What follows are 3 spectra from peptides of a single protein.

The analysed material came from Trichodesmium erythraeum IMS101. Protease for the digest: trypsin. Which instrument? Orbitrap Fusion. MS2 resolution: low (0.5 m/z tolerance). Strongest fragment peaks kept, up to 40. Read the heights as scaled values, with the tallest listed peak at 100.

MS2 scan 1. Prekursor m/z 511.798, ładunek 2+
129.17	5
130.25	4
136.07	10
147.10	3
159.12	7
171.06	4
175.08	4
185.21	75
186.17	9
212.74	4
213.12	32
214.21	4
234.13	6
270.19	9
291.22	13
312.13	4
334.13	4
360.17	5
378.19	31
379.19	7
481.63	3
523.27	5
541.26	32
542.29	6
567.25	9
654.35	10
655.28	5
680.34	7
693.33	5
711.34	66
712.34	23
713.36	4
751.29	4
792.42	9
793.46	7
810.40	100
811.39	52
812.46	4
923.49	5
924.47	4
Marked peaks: 129.17 is y1-H2O; 136.07 is immonium Y; 147.10 is y1; 185.21 is a2; 213.12 is b2; 234.13 is y2; 291.22 is y3; 312.13 is b3; 360.17 is y4-H2O; 378.19 is y4; 379.19 is y4 isotope; 523.27 is y5-H2O; 541.26 is y5; 542.29 is y5 isotope; 654.35 is y6; 655.28 is y6 isotope; 693.33 is y7-H2O; 711.34 is y7; 712.34 is y7 isotope; 792.42 is y8-H2O; 810.40 is y8; 811.39 is y8 isotope; 923.49 is y9
Leading candidate: VIVGLYSGSK (confident, 99%)

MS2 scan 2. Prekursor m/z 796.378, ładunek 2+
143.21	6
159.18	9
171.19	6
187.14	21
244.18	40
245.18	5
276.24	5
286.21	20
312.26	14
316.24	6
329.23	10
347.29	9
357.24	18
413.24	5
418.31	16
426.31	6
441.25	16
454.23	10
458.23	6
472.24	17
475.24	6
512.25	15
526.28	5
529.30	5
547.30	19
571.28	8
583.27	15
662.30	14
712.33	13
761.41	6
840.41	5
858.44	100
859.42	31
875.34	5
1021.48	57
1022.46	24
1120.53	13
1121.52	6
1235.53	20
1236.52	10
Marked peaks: 159.18 is a2; 187.14 is b2; 244.18 is b3; 276.24 is y2; 329.23 is a4 or y3-H2O; 347.29 is y3; 357.24 is b4; 418.31 is y4; 454.23 is b5-H2O; 472.24 is b5; 529.30 is y5-H2O; 547.30 is y5; 571.28 is b6; 662.30 is y6; 761.41 is y7; 840.41 is y8-H2O; 858.44 is y8; 859.42 is y8 isotope; 1021.48 is y9; 1022.46 is y9 isotope; 1120.53 is y10; 1121.52 is y10 isotope; 1235.53 is y11; 1236.52 is y11 isotope
Leading candidate: DAGLDVYPVDEAAEK (confident, 99%)

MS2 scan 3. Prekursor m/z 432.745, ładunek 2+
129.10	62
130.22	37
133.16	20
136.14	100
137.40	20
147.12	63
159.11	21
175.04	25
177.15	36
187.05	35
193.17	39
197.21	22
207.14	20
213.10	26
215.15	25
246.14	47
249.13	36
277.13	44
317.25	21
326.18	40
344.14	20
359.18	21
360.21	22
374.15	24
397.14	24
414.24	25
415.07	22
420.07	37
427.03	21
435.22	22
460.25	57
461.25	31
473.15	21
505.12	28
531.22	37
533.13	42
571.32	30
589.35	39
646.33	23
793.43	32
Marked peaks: 129.10 is b2; 147.12 is y1; 246.14 is y2; 359.18 is y3; 397.14 is y7^2+; 460.25 is y4; 571.32 is y5-H2O; 589.35 is y5; 793.43 is y7
Leading candidate: AGFETLVK (confident, 99%)

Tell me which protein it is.
Ketol-acid reductoisomerase (NADP(+)) (ilvC, Q10WP7).

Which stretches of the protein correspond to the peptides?
VIVGLYSGSK (43-52), DAGLDVYPVDEAAEK (59-73), AGFETLVK (209-216).

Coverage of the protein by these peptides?
Sequence coverage: 33/331 residues, 10%.